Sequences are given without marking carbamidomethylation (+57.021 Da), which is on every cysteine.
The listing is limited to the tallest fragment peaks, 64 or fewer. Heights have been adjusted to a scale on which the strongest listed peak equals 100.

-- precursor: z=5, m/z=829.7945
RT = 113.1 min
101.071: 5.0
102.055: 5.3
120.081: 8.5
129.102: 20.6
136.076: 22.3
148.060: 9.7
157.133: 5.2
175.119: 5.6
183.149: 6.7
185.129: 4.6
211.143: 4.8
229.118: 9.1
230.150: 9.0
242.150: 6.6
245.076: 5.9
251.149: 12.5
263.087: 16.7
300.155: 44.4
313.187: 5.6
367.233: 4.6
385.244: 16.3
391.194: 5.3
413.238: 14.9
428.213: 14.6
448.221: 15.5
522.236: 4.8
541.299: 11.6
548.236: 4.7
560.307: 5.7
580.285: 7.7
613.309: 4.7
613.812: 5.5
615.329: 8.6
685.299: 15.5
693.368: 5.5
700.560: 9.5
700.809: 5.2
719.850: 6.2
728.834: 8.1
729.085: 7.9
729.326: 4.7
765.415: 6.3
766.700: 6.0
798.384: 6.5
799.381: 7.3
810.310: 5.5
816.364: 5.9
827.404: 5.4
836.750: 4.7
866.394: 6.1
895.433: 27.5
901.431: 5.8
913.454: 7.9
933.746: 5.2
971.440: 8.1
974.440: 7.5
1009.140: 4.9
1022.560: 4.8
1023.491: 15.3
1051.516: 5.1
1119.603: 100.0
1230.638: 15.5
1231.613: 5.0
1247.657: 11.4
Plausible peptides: {"LHGEQM[+15.9949]ASYFGHSVAVTDVNGDGRHDLLVGAPLYMESR": 0.60}
Explained peaks: immonium Q = 101.07; immonium E = 102.06; immonium F = 120.08; immonium Y = 136.08; y1 = 175.12; b2 = 251.15; y3 = 391.19; y7(2+) = 448.22; y4 = 522.24; y5 = 685.30; y6 = 798.38; b15(2+) = 816.36; y7 = 895.43; y9 = 1023.49

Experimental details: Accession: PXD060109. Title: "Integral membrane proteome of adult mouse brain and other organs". The sample comes from Mus musculus. The sample: genotype: wild type; material: spleen; extract: integral membrane fraction (carbonate-extracted); time: adult. Digestion of the proteins employed trypsin.